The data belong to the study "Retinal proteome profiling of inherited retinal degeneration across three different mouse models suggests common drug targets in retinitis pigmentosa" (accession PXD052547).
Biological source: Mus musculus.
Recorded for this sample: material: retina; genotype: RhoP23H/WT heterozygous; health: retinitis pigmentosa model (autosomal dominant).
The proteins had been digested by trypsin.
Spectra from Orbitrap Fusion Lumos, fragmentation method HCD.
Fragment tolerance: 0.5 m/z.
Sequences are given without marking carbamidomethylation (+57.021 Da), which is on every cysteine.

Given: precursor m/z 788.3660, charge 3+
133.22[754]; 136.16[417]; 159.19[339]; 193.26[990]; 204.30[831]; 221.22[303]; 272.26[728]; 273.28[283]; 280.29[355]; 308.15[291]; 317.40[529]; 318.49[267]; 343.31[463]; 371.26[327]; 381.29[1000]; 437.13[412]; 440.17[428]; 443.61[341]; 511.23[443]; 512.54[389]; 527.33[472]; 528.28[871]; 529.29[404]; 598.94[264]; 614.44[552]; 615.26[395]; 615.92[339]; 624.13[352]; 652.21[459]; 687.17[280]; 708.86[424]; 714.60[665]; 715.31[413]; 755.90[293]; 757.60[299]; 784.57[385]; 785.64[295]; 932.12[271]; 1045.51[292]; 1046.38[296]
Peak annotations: -
Proposed sequence: no confident match